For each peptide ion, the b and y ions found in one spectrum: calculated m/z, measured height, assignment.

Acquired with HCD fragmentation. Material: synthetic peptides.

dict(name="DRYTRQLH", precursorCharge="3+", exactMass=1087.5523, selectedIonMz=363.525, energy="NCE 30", peak_list=[(156.077, 100, "y1"), (269.161, 5, "y2"), (272.135, 10, "b2"), (277.164, 3, "y4 2+"), (327.688, 5, "y5 2+"), (346.677, 61, "b5 2+"), (409.219, 14, "y6 2+"), (410.707, 79, "b6 2+"), (435.199, 5, "b3"), (467.249, 31, "b7 2+"), (536.246, 5, "b4"), (654.368, 1, "y5"), (692.347, 4, "b5"), (820.406, 1, "b6")])

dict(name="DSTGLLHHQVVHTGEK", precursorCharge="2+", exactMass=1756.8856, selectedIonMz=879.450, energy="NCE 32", peak_list=[(147.113, 22, "y1"), (276.155, 4, "y2"), (333.177, 45, "y3"), (361.135, 27, "b4"), (434.225, 99, "y4"), (474.219, 36, "b5"), (517.773, 9, "y9 2+"), (544.778, 8, "b10 2+"), (571.283, 88, "y5"), (586.302, 54, "y10 2+"), (587.304, 15, "b6"), (594.312, 5, "b11 2+"), (642.844, 33, "y11 2+"), (662.841, 23, "b12 2+"), (670.352, 41, "y6"), (699.386, 5, "y12 2+"), (713.365, 11, "b13 2+"), (724.362, 63, "b7"), (727.897, 17, "y13 2+"), (741.876, 9, "b14 2+"), (769.420, 39, "y7"), (778.421, 28, "y14 2+"), (806.397, 76, "b15 2+"), (821.937, 71, "y15 2+"), (861.421, 61, "b8"), (897.479, 36, "y8"), (989.480, 32, "b9"), (1034.538, 100, "y9"), (1088.548, 46, "b10"), (1171.597, 59, "y10"), (1187.617, 75, "b11"), (1284.681, 17, "y11"), (1324.676, 27, "b12"), (1425.723, 5, "b13"), (1454.786, 5, "y13")])

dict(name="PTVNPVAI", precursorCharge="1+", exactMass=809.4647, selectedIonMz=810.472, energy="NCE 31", peak_list=[(199.108, 26, "b2"), (203.139, 4, "y2"), (298.176, 19, "b3"), (399.260, 55, "y4"), (412.219, 100, "b4"), (509.272, 38, "b5"), (513.303, 15, "y5"), (608.340, 24, "b6"), (679.377, 21, "b7")])

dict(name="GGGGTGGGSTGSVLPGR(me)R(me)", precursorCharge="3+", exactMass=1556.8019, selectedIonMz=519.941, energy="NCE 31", peak_list=[(115.050, 3, "b2"), (172.072, 4, "b3"), (189.135, 3, "y1"), (229.093, 4, "b4"), (257.166, 2, "y4 2+"), (313.708, 1, "y5 2+"), (330.141, 3, "b5"), (435.269, 4, "y8 2+"), (485.793, 5, "y9 2+"), (513.326, 4, "y4"), (529.309, 6, "y10 2+"), (557.820, 18, "y11 2+"), (586.331, 42, "y12 2+"), (614.841, 100, "y13 2+"), (665.365, 24, "y14 2+"), (693.876, 9, "y15 2+"), (722.387, 5, "y16 2+")])

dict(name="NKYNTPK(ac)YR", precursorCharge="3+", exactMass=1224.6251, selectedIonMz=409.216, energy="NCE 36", peak_list=[(136.074, 50, "immonium Y"), (175.119, 43, "y1"), (243.145, 12, "b2"), (303.174, 28, "y4 2+"), (338.182, 47, "y2"), (406.208, 12, "b3"), (508.288, 68, "y3"), (520.251, 7, "b4"), (605.341, 100, "y4"), (820.431, 2, "y6")])

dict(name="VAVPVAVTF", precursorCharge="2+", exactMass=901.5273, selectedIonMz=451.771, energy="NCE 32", peak_list=[(166.086, 100, "y1"), (171.113, 43, "b2"), (267.134, 74, "y2"), (270.181, 15, "b3"), (367.234, 58, "b4"), (466.302, 21, "b5"), (537.340, 53, "b6"), (633.361, 7, "y6")])